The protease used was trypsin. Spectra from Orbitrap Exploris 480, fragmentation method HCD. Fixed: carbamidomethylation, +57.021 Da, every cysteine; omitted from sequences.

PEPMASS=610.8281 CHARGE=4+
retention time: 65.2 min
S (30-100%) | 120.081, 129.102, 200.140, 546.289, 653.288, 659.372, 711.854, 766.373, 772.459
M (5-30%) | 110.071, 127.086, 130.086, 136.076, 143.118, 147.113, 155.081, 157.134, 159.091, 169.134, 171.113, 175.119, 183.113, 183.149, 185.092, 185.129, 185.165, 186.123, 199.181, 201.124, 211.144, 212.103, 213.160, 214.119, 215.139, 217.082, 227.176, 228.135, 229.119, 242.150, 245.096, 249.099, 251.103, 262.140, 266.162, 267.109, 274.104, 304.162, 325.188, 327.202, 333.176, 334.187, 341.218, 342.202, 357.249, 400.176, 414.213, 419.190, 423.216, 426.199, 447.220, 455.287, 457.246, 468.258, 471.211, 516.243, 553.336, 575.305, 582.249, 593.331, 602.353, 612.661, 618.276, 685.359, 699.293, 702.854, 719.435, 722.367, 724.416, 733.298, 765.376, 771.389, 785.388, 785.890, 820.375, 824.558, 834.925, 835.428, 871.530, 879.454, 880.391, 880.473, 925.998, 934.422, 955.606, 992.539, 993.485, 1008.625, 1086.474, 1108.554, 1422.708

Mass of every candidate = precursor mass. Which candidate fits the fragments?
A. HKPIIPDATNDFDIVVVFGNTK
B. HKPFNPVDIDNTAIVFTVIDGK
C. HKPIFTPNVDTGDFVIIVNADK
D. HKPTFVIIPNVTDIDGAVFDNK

Answer: C, HKPIFTPNVDTGDFVIIVNADK. b and y ions matched to peaks: 3 for A, 2 for B, 16 for C and 2 for D.

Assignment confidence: 99%
Labelled peaks:
110.071 → imm(H)
120.081 → imm(F)
129.102 → y1-H2O
130.086 → y1-NH3
147.113 → y1
262.140 → y2
266.162 → b2
274.104 → internal DTG
327.202 → internal IVN
333.176 → y3
419.190 → internal GDFV
426.199 → internal PNVD
447.220 → y4
468.258 → b8²⁺
546.289 → y5
575.305 → b10²⁺
659.372 → y6
702.854 → b13-H2O²⁺
711.854 → b13²⁺
724.416 → b6
772.459 → y7
785.388 → b14²⁺
785.890 → b14²⁺ isotope
834.925 → b15²⁺
835.428 → b15²⁺ isotope
871.530 → y8
1422.708 → b13